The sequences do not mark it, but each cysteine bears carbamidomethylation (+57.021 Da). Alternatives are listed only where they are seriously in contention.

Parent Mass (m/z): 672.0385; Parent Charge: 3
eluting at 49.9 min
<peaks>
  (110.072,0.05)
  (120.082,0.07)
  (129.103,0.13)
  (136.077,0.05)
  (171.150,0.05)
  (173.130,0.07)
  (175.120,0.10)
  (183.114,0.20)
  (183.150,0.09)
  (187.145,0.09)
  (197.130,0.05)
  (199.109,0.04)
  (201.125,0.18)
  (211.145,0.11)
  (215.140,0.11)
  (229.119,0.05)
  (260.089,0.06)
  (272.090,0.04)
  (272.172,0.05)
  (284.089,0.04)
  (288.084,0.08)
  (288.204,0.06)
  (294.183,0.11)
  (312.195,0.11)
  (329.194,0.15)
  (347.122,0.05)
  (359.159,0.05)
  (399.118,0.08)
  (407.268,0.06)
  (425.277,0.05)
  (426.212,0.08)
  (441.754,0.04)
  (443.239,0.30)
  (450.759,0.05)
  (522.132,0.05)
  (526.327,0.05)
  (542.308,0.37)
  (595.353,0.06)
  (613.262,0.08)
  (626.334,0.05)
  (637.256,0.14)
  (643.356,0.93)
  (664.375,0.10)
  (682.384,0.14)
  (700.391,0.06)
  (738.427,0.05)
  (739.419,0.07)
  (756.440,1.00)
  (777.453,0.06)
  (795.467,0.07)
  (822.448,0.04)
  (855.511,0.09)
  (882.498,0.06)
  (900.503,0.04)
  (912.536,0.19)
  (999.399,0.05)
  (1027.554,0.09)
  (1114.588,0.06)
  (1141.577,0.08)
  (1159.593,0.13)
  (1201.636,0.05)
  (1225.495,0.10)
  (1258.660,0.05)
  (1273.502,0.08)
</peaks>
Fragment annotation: 175.120 (y1 +R); 272.172 (y2 +P); 329.194 (y3 +G); 443.239 (y4 +N); 542.308 (y5 +V); 643.356 (y6 +T); 756.440 (y7 +L); 855.511 (y8 +V); 912.536 (y9 +G); 1027.554 (y10 +D); 1114.588 (y11 +S); 1201.636 (y12 +S); 211.145 (b2 +PL); 312.195 (b3 +T); 425.277 (b4 +I); 526.327 (b5 +T); 700.391 (b7 +SS); 900.503 (b9 +LS); 1159.593 (b12 +SDG); 1258.660 (b13 +V); 426.212 (y4-NH3); 626.334 (y6-NH3); 738.427 (y7-H2O); 739.419 (y7-NH3); 294.183 (b3-H2O); 407.268 (b4-H2O); 595.353 (b6-H2O); 682.384 (b7-H2O); 795.467 (b8-H2O); 882.498 (b9-H2O); 1141.577 (b12-H2O); 183.150 (a2); 173.130 (internal SL-CO); 183.114 (internal SL-H2O); 187.145 (internal LT-CO); 197.130 (internal LT-H2O); 201.125 (internal SL); 215.140 (internal LT); 260.089 (internal SDG); 347.122 (internal SSDG); 359.159 (internal SDGV)
Candidates, best first:
1) PLTITSSLSSDGVLTVNGPR (0.99)
Molecular formula: C86H148N24O31; Share of listed intensity explained: 79%; Species: Homo sapiens; Observed mass: 2013.094 Da; Residues whose order the peaks leave open: P1-L2

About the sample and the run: The biological source of the sample is Homo sapiens. Fragmentation | HCD.